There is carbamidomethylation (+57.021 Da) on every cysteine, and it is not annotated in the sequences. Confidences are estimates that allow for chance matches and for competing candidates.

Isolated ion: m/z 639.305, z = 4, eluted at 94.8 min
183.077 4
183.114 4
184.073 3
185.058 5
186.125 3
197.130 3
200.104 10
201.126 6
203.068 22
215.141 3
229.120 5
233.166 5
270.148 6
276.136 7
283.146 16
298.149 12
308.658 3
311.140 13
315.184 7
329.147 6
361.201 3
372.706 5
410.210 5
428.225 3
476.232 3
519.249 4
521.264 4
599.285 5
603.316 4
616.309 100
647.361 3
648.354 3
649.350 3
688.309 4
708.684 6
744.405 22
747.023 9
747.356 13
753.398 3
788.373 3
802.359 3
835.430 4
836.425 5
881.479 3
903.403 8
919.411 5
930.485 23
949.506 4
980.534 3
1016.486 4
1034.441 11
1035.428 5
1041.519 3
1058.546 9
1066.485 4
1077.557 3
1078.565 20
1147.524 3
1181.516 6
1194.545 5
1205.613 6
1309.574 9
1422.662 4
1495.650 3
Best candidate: DSLN[+0.9840]GFRPDNTMFQWKPSQER (likely) / DSLNGFRPDN[+0.9840]TMFQWKPSQER (unlikely)
Neutral mass: 2553.191 Da
Explained peaks, taking the likeliest candidate:
183.077 4 unknown
183.114 4 internal SL-H2O
184.073 3 unknown
185.058 5 b2-H2O
186.125 3 unknown
197.130 3 unknown
200.104 10 unknown
201.126 6 internal SL
203.068 22 b2
215.141 3 unknown
229.120 5 internal LN[+0.9840]
233.166 5 unknown
270.148 6 unknown
276.136 7 internal FQ
283.146 16 unknown
298.149 12 unknown
308.658 3 y5^2
311.140 13 unknown
315.184 7 internal WK
329.147 6 unknown
361.201 3 internal GFR
372.706 5 y6^2
410.210 5 unknown
428.225 3 unknown
476.232 3 internal N[+0.9840]GFR
519.249 4 unknown
521.264 4 y8-NH3^2
599.285 5 y5-NH3
603.316 4 y9^2
616.309 100 y5
647.361 3 unknown
648.354 3 unknown
649.350 3 unknown
688.309 4 unknown
708.684 6 y17^3
744.405 22 y6
747.023 9 y18^3
747.356 13 y18^3 isotope
753.398 3 unknown
788.373 3 unknown
802.359 3 unknown
835.430 4 unknown
836.425 5 unknown
881.479 3 unknown
903.403 8 unknown
919.411 5 unknown
930.485 23 y7
949.506 4 unknown
980.534 3 unknown
1016.486 4 unknown
1034.441 11 unknown
1035.428 5 unknown
1041.519 3 y8-NH3
1058.546 9 y8
1066.485 4 unknown
1077.557 3 unknown
1078.565 20 unknown
1147.524 3 unknown
1181.516 6 unknown
1194.545 5 unknown
1205.613 6 y9
1309.574 9 unknown
1422.662 4 unknown
1495.650 3 unknown

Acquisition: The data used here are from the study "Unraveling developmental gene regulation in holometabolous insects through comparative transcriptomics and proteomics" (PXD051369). Source species: Bombyx mori. Sample details: material: whole animal; time: egg, freshly laid (white); stage: egg. Digestion protease: trypsin. Run on Orbitrap Exploris 480, fragmented with HCD.